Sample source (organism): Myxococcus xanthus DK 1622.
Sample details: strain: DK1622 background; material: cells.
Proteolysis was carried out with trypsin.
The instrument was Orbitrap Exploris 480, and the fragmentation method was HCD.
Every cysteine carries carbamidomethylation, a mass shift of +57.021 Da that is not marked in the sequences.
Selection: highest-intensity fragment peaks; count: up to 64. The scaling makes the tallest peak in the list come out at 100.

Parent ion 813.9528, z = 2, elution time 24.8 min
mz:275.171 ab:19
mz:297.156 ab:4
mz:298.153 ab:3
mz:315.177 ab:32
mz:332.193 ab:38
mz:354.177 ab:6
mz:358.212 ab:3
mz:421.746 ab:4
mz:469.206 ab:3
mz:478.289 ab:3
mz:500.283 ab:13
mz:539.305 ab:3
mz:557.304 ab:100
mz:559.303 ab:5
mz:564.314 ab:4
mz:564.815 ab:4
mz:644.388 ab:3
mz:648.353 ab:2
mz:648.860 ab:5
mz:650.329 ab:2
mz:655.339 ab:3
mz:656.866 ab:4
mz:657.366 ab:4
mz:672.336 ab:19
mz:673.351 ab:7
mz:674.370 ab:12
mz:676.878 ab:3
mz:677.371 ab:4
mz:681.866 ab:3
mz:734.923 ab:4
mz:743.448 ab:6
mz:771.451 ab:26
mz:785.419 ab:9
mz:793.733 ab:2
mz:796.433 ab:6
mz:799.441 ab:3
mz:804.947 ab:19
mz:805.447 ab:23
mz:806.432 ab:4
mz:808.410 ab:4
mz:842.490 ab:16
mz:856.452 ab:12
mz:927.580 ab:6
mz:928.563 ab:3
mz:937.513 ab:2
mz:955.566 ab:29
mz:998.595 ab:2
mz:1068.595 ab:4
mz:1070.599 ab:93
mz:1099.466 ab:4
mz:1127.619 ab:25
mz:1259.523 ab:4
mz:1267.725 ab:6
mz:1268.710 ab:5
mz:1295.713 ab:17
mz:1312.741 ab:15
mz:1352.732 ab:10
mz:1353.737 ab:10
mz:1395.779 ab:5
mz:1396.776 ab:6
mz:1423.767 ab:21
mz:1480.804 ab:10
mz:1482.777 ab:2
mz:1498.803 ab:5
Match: SARPFIVAIDGPAGAGK
Est. probability: 0.99
Precursor mass error: +1.3 ppm
Backbone bonds with an ion: 12 of 16
Protein match: Cytidylate kinase (cmk, Q1D557)
Peaks accounted for:
275.171: y3
297.156: int PAGA
298.153: b3-NH3
315.177: b3
332.193: y4
354.177: int PAGAG
358.212: int PFI
421.746: b8++
478.289: b9++
500.283: y6
557.304: y7
559.303: b5
564.314: b11++
564.815: b11++ M+1
648.353: b13++
656.866: y14++
657.366: y14++ M+1
672.336: y8
734.923: y15++
771.451: b7
785.419: y9
804.947: parent-H2O++
805.447: parent-NH3++
842.490: b8
856.452: y10
927.580: a9
937.513: y11-H2O
955.566: b9
1068.595: y12
1070.599: b10
1127.619: b11
1295.713: b13
1352.732: b14
1353.737: b14 M+1
1395.779: a15
1396.776: a15 M+1
1423.767: b15
1480.804: b16